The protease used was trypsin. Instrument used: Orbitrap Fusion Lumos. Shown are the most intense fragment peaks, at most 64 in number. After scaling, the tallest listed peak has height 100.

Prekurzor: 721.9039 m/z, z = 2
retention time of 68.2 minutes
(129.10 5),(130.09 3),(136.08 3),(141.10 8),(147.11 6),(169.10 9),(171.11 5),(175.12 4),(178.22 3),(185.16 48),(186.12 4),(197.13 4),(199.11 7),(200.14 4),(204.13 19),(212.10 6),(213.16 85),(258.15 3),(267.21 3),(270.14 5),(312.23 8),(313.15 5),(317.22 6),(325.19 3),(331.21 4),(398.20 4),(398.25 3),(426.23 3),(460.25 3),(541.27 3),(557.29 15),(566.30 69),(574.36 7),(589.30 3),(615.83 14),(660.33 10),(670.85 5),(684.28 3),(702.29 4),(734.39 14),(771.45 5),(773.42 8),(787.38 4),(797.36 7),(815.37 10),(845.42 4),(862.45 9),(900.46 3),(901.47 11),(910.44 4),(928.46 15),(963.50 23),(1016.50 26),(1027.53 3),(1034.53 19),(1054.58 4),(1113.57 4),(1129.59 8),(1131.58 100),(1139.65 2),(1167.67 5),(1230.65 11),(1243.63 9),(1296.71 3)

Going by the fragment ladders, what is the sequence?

Precursor: m/z 721.9039; charge: 2+; neutral mass: 1441.793 Da.

Starting from water plus a proton (19.018), the y series reads from the C-terminus:
y1 147.11: +128.09 = K
y2 204.13: +57.02 = G
y3 317.22: +113.09 = L/I
y 574.36: +257.14 = a gap that fits E + K, or R + T (order open)
y 734.39: +160.03 = C(+57.02)
y 862.45: +128.06 = Q
y 963.50: +101.05 = T
y 1034.53: +71.03 = A
y 1131.58: +97.05 = P
y 1230.65: +99.07 = V
MH+ - last y ion: 212.15 = a gap that fits L/I + V (order open)

b series (read from the N-terminus; start 1.007, a proton):
b2 213.16: +212.15 = a gap that fits L/I + V (order open)
b3 312.23: +99.07 = V
b 1296.71: +984.48 = a gap, left open
The gap from the last b ion to the whole peptide (MH+, less water) is 128.08, which corresponds to K

So far the sequence reads {212.15}VPATQC[+57.0215]{257.14}LGK, with masses in place of the unread parts. L stands for leucine or isoleucine, which have the same mass.

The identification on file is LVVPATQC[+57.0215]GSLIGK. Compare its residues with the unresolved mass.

The gap of 212.15 is LV, calculated 212.152.
The gap of 257.14 is GSL, calculated 257.138.
Calculated mass 1441.796 Da; observed 1441.793 Da.

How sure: 99%
Matched peaks: y1-H2O (129.10), y1-NH3 (130.09), int. PA-CO (141.10), y1 (147.11), int. PA (169.10), int. IG (171.11), a2 (185.16), y2-H2O (186.12), int. VP (197.13), y2 (204.13), b2 (213.16), int. GSL (258.15), int. PAT (270.14), b3 (312.23), y3 (317.22), int. PATQ (398.20), y11-H2O++ (557.29), y11++ (566.30), y6 (574.36), y12++ (615.83), y7 (734.39), y8-NH3 (845.42), y8 (862.45), y9 (963.50), y10 (1034.53), y11-H2O (1113.57), y11 (1131.58), y12 (1230.65), b13 (1296.71)
Likely interfering peptide: TPNIDQLAEEGVR/2 at m/z 721.37, with y1 (175.12), b2 (199.11), b3 (313.15), y3 (331.21), b4 (426.23), y4 (460.25), b5 (541.27), y5 (589.30), y6 (660.33), y7 (773.42), y8 (901.47), y9 (1016.50), y10 (1129.59), y11 (1243.63)